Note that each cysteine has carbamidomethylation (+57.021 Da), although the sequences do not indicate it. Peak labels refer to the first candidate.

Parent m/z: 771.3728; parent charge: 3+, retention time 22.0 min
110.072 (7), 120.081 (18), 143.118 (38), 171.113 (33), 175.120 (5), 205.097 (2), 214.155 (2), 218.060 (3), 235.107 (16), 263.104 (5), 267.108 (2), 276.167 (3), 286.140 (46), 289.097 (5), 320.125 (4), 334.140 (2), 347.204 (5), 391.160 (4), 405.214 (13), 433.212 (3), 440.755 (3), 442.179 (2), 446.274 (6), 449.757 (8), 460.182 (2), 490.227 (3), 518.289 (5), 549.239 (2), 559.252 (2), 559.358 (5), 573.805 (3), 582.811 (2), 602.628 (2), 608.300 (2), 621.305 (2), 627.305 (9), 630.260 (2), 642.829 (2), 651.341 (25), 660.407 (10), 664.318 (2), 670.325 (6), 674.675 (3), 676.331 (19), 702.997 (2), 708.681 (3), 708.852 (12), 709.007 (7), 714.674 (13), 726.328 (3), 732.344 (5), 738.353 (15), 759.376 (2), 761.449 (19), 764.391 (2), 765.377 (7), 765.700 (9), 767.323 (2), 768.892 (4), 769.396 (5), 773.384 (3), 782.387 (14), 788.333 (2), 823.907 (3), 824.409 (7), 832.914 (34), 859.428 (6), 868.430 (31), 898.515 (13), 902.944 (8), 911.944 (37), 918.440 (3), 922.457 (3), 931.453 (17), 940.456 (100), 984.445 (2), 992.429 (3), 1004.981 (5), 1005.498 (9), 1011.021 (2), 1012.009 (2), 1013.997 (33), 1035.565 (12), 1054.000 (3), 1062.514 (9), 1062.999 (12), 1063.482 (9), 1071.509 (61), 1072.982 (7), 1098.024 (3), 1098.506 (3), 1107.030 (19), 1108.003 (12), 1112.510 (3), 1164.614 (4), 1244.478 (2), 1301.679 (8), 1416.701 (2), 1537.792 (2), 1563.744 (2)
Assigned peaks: y1 (175.120) | y2 (276.167) | y3 (347.204) | y4 (446.274) | y5 (559.358) | y6 (660.407) | y7 (761.449) | y8 (898.515) | y8++ (449.757) | y9 (1035.565) | y9++ (518.289) | y10 (1164.614) | y10++ (582.811) | y11 (1301.679) | y11++ (651.341) | y12 (1416.701) | y12++ (708.852) | y13++ (782.387) | y14++ (832.914) | y15++ (868.430) | y16++ (911.944) | y17++ (940.456) | y18++ (1013.997) | y18+++ (676.331) | y19++ (1071.509) | y19+++ (714.674) | y20++ (1107.030) | y20+++ (738.353) | b2 (171.113) | b3 (286.140) | b4 (433.212) | b5 (490.227) | y8-H2O++ (440.755) | y10-H2O++ (573.805) | y11-NH3++ (642.829) | y13-H2O++ (773.384) | y14-H2O++ (823.907) | y14-NH3++ (824.409) | y15-H2O++ (859.428) | y16-H2O++ (902.944) | y17-H2O++ (931.453) | y18-H2O++ (1004.981) | y19-H2O++ (1062.514) | y19-NH3++ (1062.999) | y20-H2O++ (1098.024) | y20-NH3++ (1098.506) | b6-H2O (559.252) | b14-H2O++ (767.323) | a2 (143.118) | a4 (405.214) | prec-H2O+++ (765.377) | prec-NH3+++ (765.700) | int. FG (205.097) | int. DF-CO (235.107) | int. DF (263.104) | int. HE (267.108) | int. DFG (320.125) | int. ADF (334.140) | int. ADFG (391.160) | immonium H (110.072) | immonium F (120.081)
Sequence: VADFGSATFDHEHHTTIVATR
Estimated confidence: very strong
Chemical formula: C101H150N30O33
Precursor error: -0.7 ppm
Share of listed intensity explained: 85%
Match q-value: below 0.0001
From protein: Dual specificity protein kinase CLK3 (CLK3, P49761)
Taxon: Homo sapiens
Precursor neutral mass: 2311.097 Da
Residues whose order the peaks leave open: none

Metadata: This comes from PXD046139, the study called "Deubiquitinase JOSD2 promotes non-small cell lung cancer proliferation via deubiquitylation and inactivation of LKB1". Species: Homo sapiens. The study asks how the deubiquitinase JOSD2 promotes non-small cell lung cancer growth, and it identifies LKB1 as a substrate whose kinase activity JOSD2 suppresses. Conditions of this sample: material: cell lysate affinity pull-down. Protein cleavage by trypsin. Spectra were acquired by HCD fragmentation; the instrument was Q Exactive Plus.